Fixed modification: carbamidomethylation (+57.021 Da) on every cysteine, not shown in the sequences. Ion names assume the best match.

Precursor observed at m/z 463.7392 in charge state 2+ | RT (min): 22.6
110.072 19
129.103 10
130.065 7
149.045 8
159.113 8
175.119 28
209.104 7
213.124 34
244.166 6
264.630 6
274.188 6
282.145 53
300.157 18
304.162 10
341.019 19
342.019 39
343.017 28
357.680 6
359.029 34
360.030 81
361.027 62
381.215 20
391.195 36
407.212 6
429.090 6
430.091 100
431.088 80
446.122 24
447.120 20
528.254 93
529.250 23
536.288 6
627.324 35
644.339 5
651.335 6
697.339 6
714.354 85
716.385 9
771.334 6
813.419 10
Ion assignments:
imm(H)	110.072
y(1)	175.119
b(2)	213.124
y(4)++	264.630
b(3)-H2O	282.145
b(3)	300.157
y(2)	304.162
y(6)++	357.680
b(4)-H2O	381.215
y(3)	391.195
y(7)++	407.212
y(4)	528.254
b(5)	536.288
y(5)	627.324
y(6)	714.354
y(7)	813.419
Suggested sequence: (ac)-AVSVHSER
Est. probability: 0.99
Mods: acetylation on the N-terminus | Cleavages seen: 7 of 7 | Species: Homo sapiens | Neutral mass: 925.464 Da

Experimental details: Biological source: Homo sapiens. The peptide ions were fragmented by HCD.